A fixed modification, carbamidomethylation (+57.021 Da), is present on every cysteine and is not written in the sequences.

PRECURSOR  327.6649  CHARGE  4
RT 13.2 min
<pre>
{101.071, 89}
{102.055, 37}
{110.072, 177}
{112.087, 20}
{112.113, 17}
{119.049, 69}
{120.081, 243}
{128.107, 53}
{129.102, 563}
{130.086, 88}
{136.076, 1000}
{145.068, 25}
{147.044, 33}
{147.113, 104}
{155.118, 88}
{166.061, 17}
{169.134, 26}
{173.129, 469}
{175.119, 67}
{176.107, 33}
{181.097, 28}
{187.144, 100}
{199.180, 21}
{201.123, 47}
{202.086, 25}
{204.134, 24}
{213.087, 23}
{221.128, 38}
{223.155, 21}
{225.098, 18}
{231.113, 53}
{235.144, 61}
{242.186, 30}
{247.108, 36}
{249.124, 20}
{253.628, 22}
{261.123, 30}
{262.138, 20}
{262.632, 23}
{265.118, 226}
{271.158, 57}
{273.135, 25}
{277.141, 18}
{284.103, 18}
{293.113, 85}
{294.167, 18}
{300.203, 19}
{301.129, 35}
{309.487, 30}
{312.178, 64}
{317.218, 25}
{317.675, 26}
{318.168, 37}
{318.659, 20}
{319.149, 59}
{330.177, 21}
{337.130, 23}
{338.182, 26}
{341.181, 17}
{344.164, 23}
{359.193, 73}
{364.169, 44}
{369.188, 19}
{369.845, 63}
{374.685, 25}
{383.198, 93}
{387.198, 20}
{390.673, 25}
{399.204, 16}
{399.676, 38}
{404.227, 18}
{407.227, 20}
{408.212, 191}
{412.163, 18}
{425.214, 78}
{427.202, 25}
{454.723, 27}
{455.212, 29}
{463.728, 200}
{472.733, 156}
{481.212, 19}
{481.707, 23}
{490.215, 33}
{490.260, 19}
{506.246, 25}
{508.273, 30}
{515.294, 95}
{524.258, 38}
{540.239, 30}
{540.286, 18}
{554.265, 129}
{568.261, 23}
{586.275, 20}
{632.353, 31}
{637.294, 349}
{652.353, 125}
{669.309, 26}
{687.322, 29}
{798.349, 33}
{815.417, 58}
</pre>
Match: TVYEYHRPDK
Confidence in the match: 99%
Formula: C59H86N16O18 | Mass error: -0.1 ppm | Explained intensity: 59% | Cleavages seen: 8 of 9 | Protein match: Complement C5 (C5, P01031) | Taxon: Homo sapiens
Peak annotations:
m/z 136.076: Imm-Y
m/z 129.102: y1-H2O
m/z 173.129: a2
m/z 265.118: internal YE-CO
m/z 463.728: y7-H2O^2+
m/z 408.212: y6^2+
m/z 110.072: Imm-H
m/z 472.733: y7^2+
m/z 554.265: y8^2+
m/z 652.353: y5
m/z 147.113: y1
m/z 515.294: y4
m/z 130.086: y1-NH3
m/z 293.113: internal YE
m/z 359.193: y3
m/z 369.845: y8^3+
m/z 815.417: y6
m/z 201.123: b2
m/z 102.055: Imm-E
m/z 318.168: y5-NH3^2+
m/z 301.129: internal YH
m/z 317.675: y5-H2O^2+
m/z 273.135: internal YH-CO
m/z 506.246: internal HRPD
m/z 213.087: internal PD
m/z 112.087: Imm-R-NH3
m/z 262.138: y2
m/z 586.275: internal EYHR
m/z 369.188: internal RPD
m/z 294.167: internal HR
m/z 341.181: y3-H2O
m/z 399.204: y6-H2O^2+

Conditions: Organism: Homo sapiens. Recorded for this sample: material: blood plasma. The fragmentation method was HCD.